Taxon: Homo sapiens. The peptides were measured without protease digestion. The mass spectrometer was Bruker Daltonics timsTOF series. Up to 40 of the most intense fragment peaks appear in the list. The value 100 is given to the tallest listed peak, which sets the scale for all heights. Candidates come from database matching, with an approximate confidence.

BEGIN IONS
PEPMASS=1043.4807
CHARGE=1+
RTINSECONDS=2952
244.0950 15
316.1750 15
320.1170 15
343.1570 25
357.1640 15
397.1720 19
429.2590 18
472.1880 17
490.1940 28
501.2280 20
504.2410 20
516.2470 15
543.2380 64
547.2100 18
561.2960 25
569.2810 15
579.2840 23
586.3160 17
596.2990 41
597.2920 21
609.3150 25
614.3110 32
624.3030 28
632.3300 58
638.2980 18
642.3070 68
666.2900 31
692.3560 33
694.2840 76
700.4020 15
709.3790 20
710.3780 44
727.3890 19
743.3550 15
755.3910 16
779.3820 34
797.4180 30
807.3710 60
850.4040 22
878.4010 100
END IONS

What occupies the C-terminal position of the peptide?
Phenylalanine (F).

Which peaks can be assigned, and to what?
797.4180 is y7, 490.1940 is b4, 547.2100 is b5 +G, 694.2840 is b6 +F, 807.3710 is b7 +L, 878.4010 is b8 +A, 472.1880 is b4-H2O, 666.2900 is a6, 779.3820 is a7, 850.4040 is a8, 320.1170 is int. DGF

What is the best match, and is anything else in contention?
DMKDGFLAF
Certainty: 0.99